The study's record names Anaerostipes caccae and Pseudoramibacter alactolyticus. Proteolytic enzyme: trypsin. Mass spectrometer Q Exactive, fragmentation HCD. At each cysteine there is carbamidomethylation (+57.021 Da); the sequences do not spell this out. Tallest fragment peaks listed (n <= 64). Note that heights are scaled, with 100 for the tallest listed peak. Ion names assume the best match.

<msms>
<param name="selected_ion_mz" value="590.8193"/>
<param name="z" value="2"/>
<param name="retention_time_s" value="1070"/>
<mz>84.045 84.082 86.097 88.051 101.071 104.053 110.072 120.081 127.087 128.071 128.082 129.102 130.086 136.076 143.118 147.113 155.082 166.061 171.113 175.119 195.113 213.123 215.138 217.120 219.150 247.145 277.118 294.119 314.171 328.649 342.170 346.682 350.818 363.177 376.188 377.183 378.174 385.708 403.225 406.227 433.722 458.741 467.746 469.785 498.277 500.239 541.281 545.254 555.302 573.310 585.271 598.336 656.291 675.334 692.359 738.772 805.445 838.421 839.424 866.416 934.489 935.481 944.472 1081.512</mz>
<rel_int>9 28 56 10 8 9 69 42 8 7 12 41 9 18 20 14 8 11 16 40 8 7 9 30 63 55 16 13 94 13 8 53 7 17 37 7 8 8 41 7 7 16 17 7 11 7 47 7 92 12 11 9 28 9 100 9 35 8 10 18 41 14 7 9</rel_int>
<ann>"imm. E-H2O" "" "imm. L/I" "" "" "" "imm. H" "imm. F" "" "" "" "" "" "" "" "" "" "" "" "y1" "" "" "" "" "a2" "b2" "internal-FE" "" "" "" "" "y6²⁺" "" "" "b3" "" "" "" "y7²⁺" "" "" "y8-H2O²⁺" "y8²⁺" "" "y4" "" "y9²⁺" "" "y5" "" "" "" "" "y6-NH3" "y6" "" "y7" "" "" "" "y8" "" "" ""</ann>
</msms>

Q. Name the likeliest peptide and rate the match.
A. VFELHGSVHR, probability 99%

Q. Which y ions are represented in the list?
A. y1, y4, y5, y6, y7, y8 and y9.